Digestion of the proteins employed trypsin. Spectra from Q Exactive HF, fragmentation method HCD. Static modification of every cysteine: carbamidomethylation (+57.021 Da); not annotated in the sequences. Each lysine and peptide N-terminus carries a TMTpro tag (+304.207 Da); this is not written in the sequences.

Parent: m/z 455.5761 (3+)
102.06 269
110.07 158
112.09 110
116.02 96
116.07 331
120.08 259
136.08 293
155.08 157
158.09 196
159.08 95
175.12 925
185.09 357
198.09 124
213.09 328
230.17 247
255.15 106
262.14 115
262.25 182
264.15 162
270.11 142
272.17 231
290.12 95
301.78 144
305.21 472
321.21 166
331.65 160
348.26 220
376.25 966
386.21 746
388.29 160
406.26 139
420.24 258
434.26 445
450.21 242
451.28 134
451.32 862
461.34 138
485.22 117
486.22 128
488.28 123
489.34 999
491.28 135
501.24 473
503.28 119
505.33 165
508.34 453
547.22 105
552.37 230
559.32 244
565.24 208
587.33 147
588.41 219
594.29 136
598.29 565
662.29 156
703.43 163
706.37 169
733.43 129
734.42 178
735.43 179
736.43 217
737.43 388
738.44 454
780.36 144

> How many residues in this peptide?
It has 10 residues.

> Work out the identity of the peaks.
y1 +R (175.12) | y4 +GAM(ox) (450.21) | y5 +D (565.24) | y6 +P (662.29) | y6++ (331.65) | b1 +A (376.25) | b2 +L (489.34) | b3 +V (588.41) | b4 +D (703.43) | y1-NH3 (158.09) | y4-CH4SO (386.21) | y5-CH4SO (501.24) | y6-CH4SO (598.29) | a1 (348.26) | a2 (461.34) | int PDG (270.11) | imm(R-NH3) (112.09) | intact tag (305.21)

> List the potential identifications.
1) ALVDPDGAM(ox)R - 99%

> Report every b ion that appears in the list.
b1, b2, b3 and b4.

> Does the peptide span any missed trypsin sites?
None were missed.

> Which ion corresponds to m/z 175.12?
You are looking at y1 at m/z 175.12, which corresponds to the last residue (R), charge 1+.